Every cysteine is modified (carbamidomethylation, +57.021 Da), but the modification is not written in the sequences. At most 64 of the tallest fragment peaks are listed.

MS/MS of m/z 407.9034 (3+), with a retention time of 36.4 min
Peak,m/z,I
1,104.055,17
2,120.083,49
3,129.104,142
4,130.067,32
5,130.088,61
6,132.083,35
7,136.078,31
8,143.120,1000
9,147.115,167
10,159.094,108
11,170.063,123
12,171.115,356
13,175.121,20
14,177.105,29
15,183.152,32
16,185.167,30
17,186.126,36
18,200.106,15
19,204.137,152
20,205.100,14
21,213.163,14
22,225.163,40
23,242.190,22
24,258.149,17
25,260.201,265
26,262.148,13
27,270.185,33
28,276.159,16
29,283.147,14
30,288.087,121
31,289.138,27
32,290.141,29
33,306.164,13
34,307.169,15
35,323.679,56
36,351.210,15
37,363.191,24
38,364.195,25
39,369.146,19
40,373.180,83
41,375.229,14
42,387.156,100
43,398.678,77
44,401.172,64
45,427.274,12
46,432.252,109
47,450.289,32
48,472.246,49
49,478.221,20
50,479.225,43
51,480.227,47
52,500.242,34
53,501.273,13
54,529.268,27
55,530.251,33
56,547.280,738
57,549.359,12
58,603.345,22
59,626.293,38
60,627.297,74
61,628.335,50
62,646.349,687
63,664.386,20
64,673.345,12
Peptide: unknown

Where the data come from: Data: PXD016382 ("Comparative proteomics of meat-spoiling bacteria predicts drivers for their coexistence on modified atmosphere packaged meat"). The sample: material: bacterial cells; medium: meat simulation medium; time: exponential growth phase. The digest was prepared with trypsin. Acquisition details: instrument Q Exactive HF-X, fragmentation HCD.